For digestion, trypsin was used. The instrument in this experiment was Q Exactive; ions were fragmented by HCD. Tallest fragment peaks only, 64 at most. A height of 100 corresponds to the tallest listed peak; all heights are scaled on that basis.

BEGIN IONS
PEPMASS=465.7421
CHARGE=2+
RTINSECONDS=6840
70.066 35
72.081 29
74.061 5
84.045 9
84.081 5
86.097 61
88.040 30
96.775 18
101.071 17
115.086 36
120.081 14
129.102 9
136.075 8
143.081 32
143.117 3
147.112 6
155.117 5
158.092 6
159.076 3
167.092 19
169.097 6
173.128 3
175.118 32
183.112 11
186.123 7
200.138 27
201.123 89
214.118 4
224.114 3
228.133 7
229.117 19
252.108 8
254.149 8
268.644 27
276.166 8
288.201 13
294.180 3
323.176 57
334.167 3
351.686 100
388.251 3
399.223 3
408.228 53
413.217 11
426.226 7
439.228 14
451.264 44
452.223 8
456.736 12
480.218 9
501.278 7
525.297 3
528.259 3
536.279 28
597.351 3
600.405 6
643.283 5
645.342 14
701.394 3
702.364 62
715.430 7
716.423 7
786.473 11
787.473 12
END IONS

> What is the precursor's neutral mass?
929.470 Da, found by subtracting 1.00728 from the m/z and multiplying the difference by 2.

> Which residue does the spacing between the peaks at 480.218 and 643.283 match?
A residue mass of 163.063, that of tyrosine (Y), matches the observed gap of 163.065.

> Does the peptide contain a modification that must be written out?
None.

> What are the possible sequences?
DINHYLR (85%)

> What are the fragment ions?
[(351.686, "y5++"), (201.123, "a2"), (702.364, "y5"), (86.097, "L/I immonium"), (408.228, "y6++"), (451.264, "y3"), (175.118, "y1"), (88.040, "a1"), (200.138, "IN-CO internal"), (229.117, "b2"), (288.201, "y2"), (456.736, "precursor-H2O++"), (480.218, "b4"), (136.075, "Y immonium"), (252.108, "NH internal"), (452.223, "a4"), (228.133, "IN internal"), (158.092, "y1-NH3"), (643.283, "b5"), (224.114, "NH-CO internal")]

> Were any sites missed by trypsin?
The peptide contains none.

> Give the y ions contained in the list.
y1, y2, y3, y5 and y6.